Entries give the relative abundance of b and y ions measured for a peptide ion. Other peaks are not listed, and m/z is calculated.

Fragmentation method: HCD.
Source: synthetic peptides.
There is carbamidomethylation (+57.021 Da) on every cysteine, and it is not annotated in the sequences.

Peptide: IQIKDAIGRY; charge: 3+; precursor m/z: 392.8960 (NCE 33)
1) 182.081  53 (y1)
2) 242.150  183 (b2)
3) 254.648  13 (y4²⁺)
4) 299.682  9 (b5²⁺)
5) 335.200  12 (b6²⁺)
6) 338.182  21 (y2)
7) 355.234  17 (b3)
8) 395.204  748 (y3)
9) 411.727  273 (y7²⁺)
10) 483.329  13 (b4)
11) 508.288  323 (y4)
12) 532.298  52 (y9²⁺)
13) 579.325  616 (y5)
14) 598.356  35 (b5)
15) 669.393  50 (b6)
16) 694.352  999 (y6)
17) 822.447  437 (y7)
18) 935.531  20 (y8)

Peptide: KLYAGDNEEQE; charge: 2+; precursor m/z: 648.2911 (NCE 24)
1) 148.060  509 (y1)
2) 242.186  129 (b2)
3) 276.119  534 (y2)
4) 405.162  63 (y3)
5) 405.250  316 (b3)
6) 446.214  129 (b8²⁺)
7) 476.287  253 (b4)
8) 510.735  363 (b9²⁺)
9) 533.308  68 (b5)
10) 534.204  26 (y4)
11) 574.765  357 (b10²⁺)
12) 762.378  150 (b7)
13) 820.296  61 (y7)
14) 891.421  479 (b8)
15) 1020.463  999 (b9)
16) 1054.396  63 (y9)
17) 1148.522  357 (b10)

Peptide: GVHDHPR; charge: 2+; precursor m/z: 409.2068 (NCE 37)
1) 157.097  29 (b2)
2) 175.119  436 (y1)
3) 262.632  9 (y4²⁺)
4) 272.172  435 (y2)
5) 294.156  81 (b3)
6) 322.151  75 (b6²⁺)
7) 331.162  347 (y5²⁺)
8) 380.696  16 (y6²⁺)
9) 409.231  999 (y3)
10) 524.258  442 (y4)
11) 546.242  9 (b5)
12) 643.295  7 (b6)
13) 661.316  183 (y5)

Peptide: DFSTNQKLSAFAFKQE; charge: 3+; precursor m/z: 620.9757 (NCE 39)
1) 148.060  277 (y1)
2) 263.103  670 (b2)
3) 276.119  574 (y2)
4) 350.135  101 (b3)
5) 404.214  999 (y3)
6) 551.282  479 (y4)
7) 565.225  38 (b5)
8) 584.822  38 (y10²⁺)
9) 622.320  430 (y5)
10) 693.284  73 (b6)
11) 769.388  150 (y6)
12) 821.379  34 (b7)
13) 840.425  42 (y7)
14) 927.457  67 (y8)
15) 934.463  63 (b8)
16) 1021.495  32 (b9)
17) 1040.541  58 (y9)
18) 1092.532  43 (b10)
19) 1168.636  38 (y10)